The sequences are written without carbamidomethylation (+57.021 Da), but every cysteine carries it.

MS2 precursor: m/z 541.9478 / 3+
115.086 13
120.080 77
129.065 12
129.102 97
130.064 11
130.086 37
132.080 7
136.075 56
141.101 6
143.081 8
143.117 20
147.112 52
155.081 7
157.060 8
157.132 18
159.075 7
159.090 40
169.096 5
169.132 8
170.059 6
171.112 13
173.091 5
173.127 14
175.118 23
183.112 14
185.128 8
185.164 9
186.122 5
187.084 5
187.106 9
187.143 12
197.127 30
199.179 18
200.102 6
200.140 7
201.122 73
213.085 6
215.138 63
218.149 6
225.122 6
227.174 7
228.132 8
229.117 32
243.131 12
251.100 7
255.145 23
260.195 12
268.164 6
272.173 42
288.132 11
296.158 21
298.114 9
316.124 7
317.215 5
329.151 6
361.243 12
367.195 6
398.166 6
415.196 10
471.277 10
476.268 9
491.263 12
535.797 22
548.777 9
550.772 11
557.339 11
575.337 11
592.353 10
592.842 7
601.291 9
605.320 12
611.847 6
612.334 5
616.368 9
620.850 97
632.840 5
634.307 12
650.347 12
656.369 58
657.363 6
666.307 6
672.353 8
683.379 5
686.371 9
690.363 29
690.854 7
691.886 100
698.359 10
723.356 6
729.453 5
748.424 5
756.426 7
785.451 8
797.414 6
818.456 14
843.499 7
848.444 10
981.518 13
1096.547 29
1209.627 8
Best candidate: VEWIDYKDVDTLK (confidence 99%)
Mods: none; Calculated mass: 1622.8192 Da; Mass error: +1.5 ppm; Backbone bonds with an ion: 11 of 12; Neutral mass: 1622.822 Da
Annotation: 147.11 (y1 +K) | 260.20 (y2 +L) | 361.24 (y3 +T) | 476.27 (y4 +D) | 575.34 (y5 +V) | 690.36 (y6 +D) | 818.46 (y7 +K) | 981.52 (y8 +Y) | 491.26 (y8++) | 1096.55 (y9 +D) | 548.78 (y9++) | 1209.63 (y10 +I) | 605.32 (y10++) | 698.36 (y11++ +W) | 229.12 (b2 +VE) | 415.20 (b3 +W) | 129.10 (y1-H2O) | 130.09 (y1-NH3) | 672.35 (y6-H2O) | 201.12 (a2) | 136.08 (imm Y) | 159.09 (imm W)

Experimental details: Proteins were digested with trypsin. Recorded with HCD fragmentation (instrument: Q Exactive Plus).